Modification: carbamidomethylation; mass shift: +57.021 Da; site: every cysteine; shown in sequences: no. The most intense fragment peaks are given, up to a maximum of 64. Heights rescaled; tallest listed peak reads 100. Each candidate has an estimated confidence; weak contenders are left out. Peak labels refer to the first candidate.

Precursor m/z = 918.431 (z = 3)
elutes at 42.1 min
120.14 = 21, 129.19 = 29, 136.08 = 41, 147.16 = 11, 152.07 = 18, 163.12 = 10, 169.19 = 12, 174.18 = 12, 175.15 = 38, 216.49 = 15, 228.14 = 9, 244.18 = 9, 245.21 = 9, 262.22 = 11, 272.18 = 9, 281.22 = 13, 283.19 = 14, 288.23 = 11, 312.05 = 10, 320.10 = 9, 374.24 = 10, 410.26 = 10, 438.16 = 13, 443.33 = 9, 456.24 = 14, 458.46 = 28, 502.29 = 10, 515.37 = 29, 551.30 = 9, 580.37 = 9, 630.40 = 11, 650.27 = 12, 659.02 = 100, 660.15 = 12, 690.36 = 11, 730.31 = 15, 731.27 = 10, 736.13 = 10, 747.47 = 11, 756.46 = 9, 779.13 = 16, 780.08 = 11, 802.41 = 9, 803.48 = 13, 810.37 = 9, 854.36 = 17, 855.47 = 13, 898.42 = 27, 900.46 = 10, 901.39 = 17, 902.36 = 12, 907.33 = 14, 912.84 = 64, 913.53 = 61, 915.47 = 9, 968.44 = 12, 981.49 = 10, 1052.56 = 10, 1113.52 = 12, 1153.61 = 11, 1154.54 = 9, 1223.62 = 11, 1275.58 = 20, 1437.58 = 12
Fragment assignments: {"y1": 175.15, "y4 2+": 281.22, "y5": 690.36, "y6": 747.47, "y6 2+": 374.24, "y8": 915.47, "y8 2+": 458.46, "y9 2+": 515.37, "y11 2+": 630.40, "y12 2+": 659.02, "y20 3+": 736.13, "b10": 1223.62, "b12": 1437.58, "y8-NH3": 898.42, "b2-H2O": 272.18, "b6-NH3": 802.41, "a1": 163.12, "a2": 262.22, "y6-NH3 or y20-H2O 3+": 730.31, "b17 2+ or y18 2+": 968.44, "precursor-H2O 3+": 912.84, "immonium F": 120.14}
Candidates, best first:
  W(+3.99)VEERDLSGFVDGTENPAGEETRR - 85%
Modified residues: oxidation to kynurenine on W1 | Chemical formula: C115H177N35O44 | Monoisotopic mass: 2752.2689 Da | Cleavages seen: 10 of 23 | Precursor neutral mass: 2752.271 Da

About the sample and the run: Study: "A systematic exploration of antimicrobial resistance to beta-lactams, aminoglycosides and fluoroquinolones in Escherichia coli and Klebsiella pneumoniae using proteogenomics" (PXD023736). The sample derives from Escherichia coli. Sample conditions: material: cell pellet; medium: Mueller-Hinton II broth; time: overnight culture. The protein sample was treated with trypsin for digestion. Acquired on Orbitrap Fusion Lumos with HCD. MS2 resolution: low (0.5 m/z tolerance).